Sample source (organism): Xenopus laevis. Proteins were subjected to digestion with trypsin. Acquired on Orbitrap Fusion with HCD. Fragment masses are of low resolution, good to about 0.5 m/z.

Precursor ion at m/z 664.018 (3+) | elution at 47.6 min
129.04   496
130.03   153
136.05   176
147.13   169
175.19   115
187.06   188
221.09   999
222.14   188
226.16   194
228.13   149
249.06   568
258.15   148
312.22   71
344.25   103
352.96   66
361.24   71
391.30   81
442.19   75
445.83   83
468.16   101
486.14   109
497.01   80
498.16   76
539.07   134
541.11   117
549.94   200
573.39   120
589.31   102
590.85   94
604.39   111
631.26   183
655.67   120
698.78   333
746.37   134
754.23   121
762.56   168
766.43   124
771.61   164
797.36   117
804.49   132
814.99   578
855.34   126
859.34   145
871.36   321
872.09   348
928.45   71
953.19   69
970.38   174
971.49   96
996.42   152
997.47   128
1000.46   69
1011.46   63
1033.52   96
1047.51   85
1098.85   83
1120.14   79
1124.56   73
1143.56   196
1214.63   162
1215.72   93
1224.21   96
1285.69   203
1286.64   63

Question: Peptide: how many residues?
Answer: 17 residues in total.

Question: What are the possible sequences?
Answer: TFISQQAAFHIDLNEKK (0.99)

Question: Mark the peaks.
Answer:
- 221.09: a2
- 814.99: y14^2+
- 249.06: b2
- 129.04: y1-H2O
- 698.78: y12-H2O^2+ or y12-NH3^2+
- 871.36: y15^2+
- 1285.69: y11
- 1143.56: y9
- 631.26: y5
- 147.13: y1
- 762.56: y13-H2O^2+
- 771.61: y13^2+
- 1214.63: y10
- 996.42: y8
- 258.15: y2-NH3
- 859.34: y7
- 746.37: y6
- 1215.72: y10 iso1
- 1286.64: y11 iso1